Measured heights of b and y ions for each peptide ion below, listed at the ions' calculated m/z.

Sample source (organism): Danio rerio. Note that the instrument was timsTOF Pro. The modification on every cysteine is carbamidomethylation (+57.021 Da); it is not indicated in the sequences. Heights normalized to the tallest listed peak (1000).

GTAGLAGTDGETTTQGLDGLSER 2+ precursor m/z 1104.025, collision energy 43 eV
  287.135 867 [b4]
  391.194 1000 [y3]
  400.219 144 [b5]
  471.256 822 [b6]
  504.278 533 [y4]
  528.278 578 [b7]
  561.299 867 [y5]
  629.325 411 [b8]
  676.326 678 [y6]
  744.352 500 [b9]
  789.410 100 [y7]
  801.374 211 [b10]
  846.432 444 [y8]
  930.416 144 [b11]
  974.490 422 [y9]
  1031.464 333 [b12]
  1075.538 144 [y10]
  1132.512 444 [b13]
  1176.585 444 [y11]
  1277.633 256 [y12]
  1361.618 156 [b15]
  1406.676 322 [y13]
  1463.697 144 [y14]

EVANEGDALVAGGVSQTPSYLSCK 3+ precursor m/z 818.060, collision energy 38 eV
  229.118 462 [b2]
  300.155 294 [b3]
  307.143 395 [y2]
  394.175 866 [y3]
  414.198 336 [b4]
  427.707 555 [y7 2+]
  478.231 361 [y8 2+]
  507.260 715 [y4]
  542.261 462 [y9 2+]
  543.241 336 [b5]
  585.777 328 [y10 2+]
  600.262 76 [b6]
  663.822 345 [y12 2+]
  670.323 378 [y5]
  715.289 698 [b7]
  727.851 277 [y14 2+]
  757.355 715 [y6]
  777.385 134 [y15 2+]
  786.326 681 [b8]
  833.927 361 [y16 2+]
  854.408 1000 [y7]
  869.446 227 [y17 2+]
  899.411 361 [b9]
  955.455 723 [y8]
  955.470 84 [y19 2+]
  998.479 76 [b10]
  1069.516 370 [b11]
  1083.514 76 [y9]
  1112.531 92 [y22 2+]
  1126.537 345 [b12]
  1170.546 319 [y10]
  1183.559 76 [b13]
  1269.614 76 [y11]
  1282.627 252 [b14]
  1383.657 76 [y13]

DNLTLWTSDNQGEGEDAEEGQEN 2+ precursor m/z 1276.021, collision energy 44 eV
  230.077 439 [b2]
  262.103 424 [y2]
  343.161 485 [b3]
  390.162 849 [y3]
  444.209 1000 [b4]
  447.183 621 [y4]
  557.293 939 [b5]
  576.226 606 [y5]
  705.269 439 [y6]
  743.372 909 [b6]
  776.306 515 [y7]
  844.420 333 [b7]
  891.333 924 [y8]
  931.452 379 [b8]
  1020.375 136 [y9]
  1046.479 515 [b9]
  1077.397 348 [y10]
  1206.439 136 [y11]
  1263.461 515 [y12]
  1288.580 288 [b11]
  1474.645 136 [b13]
  1505.562 136 [y14]

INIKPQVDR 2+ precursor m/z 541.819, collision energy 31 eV
  228.134 22 [b2]
  341.218 52 [b3]
  389.214 115 [y3]
  469.313 59 [b4]
  517.273 47 [y4]
  566.366 12 [b5]
  614.326 1000 [y5]
  742.421 209 [y6]
  793.493 49 [b7]
  855.505 86 [y7]
  969.548 46 [y8]

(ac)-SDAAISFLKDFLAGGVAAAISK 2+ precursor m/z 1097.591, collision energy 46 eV
  234.145 523 [y2]
  245.077 385 [b2]
  316.114 731 [b3]
  347.229 292 [y3]
  387.151 1000 [b4]
  418.266 954 [y4]
  489.303 662 [y5]
  500.235 692 [b5]
  560.340 185 [y6]
  587.267 531 [b6]
  659.409 431 [y7]
  716.430 169 [y8]
  734.336 500 [b7]
  773.452 639 [y9]
  844.489 654 [y10]
  847.420 223 [b8]
  957.573 315 [y11]
  975.515 185 [b9]
  1090.542 77 [b10]
  1104.641 192 [y12]
  1219.668 138 [y13]
  1237.610 77 [b11]
  1347.763 146 [y14]
  1350.694 154 [b12]
  1460.847 85 [y15]
  1478.753 146 [b14]

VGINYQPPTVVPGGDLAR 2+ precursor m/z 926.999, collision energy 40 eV
  270.181 606 [b3]
  359.240 955 [y3]
  384.224 1000 [b4]
  474.267 576 [y4]
  531.289 606 [y5]
  547.287 318 [b5]
  675.346 788 [b6]
  685.363 803 [y7]
  772.399 849 [b7]
  784.431 530 [y8]
  869.452 318 [b8]
  883.500 273 [y9]
  970.499 333 [b9]
  984.547 151 [y10]
  1069.568 394 [b10]
  1081.600 136 [y11]
  1168.636 151 [b11]
  1178.653 727 [y12]
  1306.711 561 [y13]

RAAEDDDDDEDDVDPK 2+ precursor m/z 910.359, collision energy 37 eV
  244.166 420 [y2]
  359.193 348 [y3]
  428.225 98 [b4]
  458.261 384 [y4]
  543.252 518 [b5]
  573.288 161 [y5]
  658.279 598 [b6]
  773.306 303 [b7]
  817.357 286 [y7]
  888.333 1000 [b8]
  932.384 357 [y8]
  1003.360 402 [b9]
  1132.402 161 [b10]
  1162.438 277 [y10]
  1362.456 89 [b12]
  1576.552 357 [b14]

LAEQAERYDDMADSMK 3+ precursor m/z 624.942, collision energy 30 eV
  278.153 479 [y2]
  314.171 444 [b3]
  365.185 496 [y3]
  399.709 504 [b7 2+]
  442.230 205 [b4]
  480.212 231 [y4]
  513.267 179 [b5]
  538.754 402 [b9 2+]
  551.249 239 [y5]
  596.267 154 [b10 2+]
  616.258 521 [y10 2+]
  642.309 265 [b6]
  680.779 350 [y11 2+]
  682.290 385 [y6]
  716.298 556 [y12 2+]
  754.820 308 [b13 2+]
  780.327 205 [y13 2+]
  797.317 94 [y7]
  798.336 632 [b14 2+]
  798.410 222 [b7]
  844.848 957 [y14 2+]
  880.367 1000 [y15 2+]
  912.344 419 [y8]

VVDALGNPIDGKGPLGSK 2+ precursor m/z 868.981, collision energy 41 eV
  314.171 571 [b3]
  385.208 333 [b4]
  498.292 857 [b5]
  501.303 651 [y5]
  555.314 1000 [b6]
  558.325 698 [y6]
  669.357 286 [b7]
  686.420 206 [y7]
  743.441 349 [y8]
  766.409 190 [b8]
  858.468 762 [y9]
  879.493 413 [b9]
  971.552 476 [y10]
  994.520 333 [b10]
  1051.542 175 [b11]
  1068.605 143 [y11]
  1182.648 159 [y12]
  1239.669 349 [y13]
  1352.753 159 [y14]
  1423.790 159 [y15]

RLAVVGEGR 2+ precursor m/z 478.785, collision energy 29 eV
  232.140 583 [y2]
  341.230 548 [b3]
  361.183 905 [y3]
  418.204 286 [y4]
  440.298 619 [b4]
  517.273 714 [y5]
  539.366 369 [b5]
  596.388 286 [b6]
  616.341 143 [y6]
  687.378 1000 [y7]
  725.430 417 [b7]
  782.452 476 [b8]
  800.462 702 [y8]

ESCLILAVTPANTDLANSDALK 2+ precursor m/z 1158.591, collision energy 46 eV
  331.234 376 [y3]
  377.113 214 [b3]
  490.197 504 [b4]
  533.293 846 [y5]
  603.281 1000 [b5]
  647.336 470 [y6]
  716.365 581 [b6]
  718.373 325 [y7]
  787.402 684 [b7]
  831.457 325 [y8]
  886.470 615 [b8]
  946.484 77 [y9]
  987.518 573 [b9]
  1047.532 94 [y10]
  1329.664 231 [y13]
  1430.712 85 [y14]
  1529.781 77 [y15]
  1600.818 325 [y16]

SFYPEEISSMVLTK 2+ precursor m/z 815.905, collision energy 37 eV
  235.108 848 [b2]
  361.245 457 [y3]
  398.171 652 [b3]
  495.224 1000 [b4]
  591.353 587 [y5]
  624.266 783 [b5]
  765.417 565 [y7]
  866.393 761 [b7]
  878.502 435 [y8]
  1233.640 239 [y11]

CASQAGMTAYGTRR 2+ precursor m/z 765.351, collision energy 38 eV
  319.107 1000 [b3]
  331.220 745 [y2]
  432.268 915 [y3]
  447.166 873 [b4]
  489.289 894 [y4]
  518.203 660 [b5]
  652.353 936 [y5]
  824.437 447 [y7]
  1012.499 553 [y9]
  1083.536 192 [y10]